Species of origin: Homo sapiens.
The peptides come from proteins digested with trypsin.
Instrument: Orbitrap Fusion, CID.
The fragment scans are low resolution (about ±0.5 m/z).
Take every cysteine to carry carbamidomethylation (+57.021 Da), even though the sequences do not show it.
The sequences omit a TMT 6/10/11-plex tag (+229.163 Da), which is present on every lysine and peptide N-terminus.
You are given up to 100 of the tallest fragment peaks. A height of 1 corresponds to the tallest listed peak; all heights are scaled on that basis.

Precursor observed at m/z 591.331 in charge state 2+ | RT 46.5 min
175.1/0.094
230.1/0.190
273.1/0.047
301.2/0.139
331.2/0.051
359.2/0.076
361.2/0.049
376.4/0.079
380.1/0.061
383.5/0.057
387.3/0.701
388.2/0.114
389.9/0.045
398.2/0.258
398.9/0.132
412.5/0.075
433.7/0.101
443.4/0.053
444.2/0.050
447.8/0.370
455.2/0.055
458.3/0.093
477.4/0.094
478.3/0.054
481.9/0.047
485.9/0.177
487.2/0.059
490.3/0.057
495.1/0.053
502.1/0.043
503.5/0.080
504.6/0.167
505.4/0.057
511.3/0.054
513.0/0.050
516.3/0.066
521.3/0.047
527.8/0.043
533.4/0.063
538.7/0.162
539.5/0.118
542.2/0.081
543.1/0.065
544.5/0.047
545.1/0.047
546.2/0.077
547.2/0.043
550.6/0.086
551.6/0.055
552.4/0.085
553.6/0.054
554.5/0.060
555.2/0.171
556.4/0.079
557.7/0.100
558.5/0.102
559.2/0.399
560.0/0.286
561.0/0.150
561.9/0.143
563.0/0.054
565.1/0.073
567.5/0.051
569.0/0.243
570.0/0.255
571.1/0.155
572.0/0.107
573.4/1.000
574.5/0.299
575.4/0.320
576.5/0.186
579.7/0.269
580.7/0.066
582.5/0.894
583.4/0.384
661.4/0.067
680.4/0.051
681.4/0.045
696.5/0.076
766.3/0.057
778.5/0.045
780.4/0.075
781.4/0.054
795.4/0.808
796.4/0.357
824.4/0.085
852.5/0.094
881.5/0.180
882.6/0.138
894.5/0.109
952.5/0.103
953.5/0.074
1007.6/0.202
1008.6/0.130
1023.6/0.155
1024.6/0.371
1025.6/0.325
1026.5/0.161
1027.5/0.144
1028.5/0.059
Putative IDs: {"AGQGHDVLR": 0.98}
Chemical formula: C47[13C]4H85N16[15N]O15; Calculated monoisotopic mass: 1180.6516 Da; Bonds covered: 7 of 8; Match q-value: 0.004; Species: Homo sapiens
Explained peaks: y_1+ (175.1) | b_1+ (301.2) | y_3+ (387.3) | y_3+ M+1 (388.2) | b_7++ (447.8) | a_3+ (458.3) | prec-H2O++ (582.5) | b_5+ (680.4) | y_6+ (696.5) | b_6-NH3+ (778.5) | b_6+ (795.4) | b_6+ M+1 (796.4) | y_7+ (824.4) | y_8+ (881.5) | b_7+ (894.5) | b_8+ (1007.6) | b_8+ M+1 (1008.6)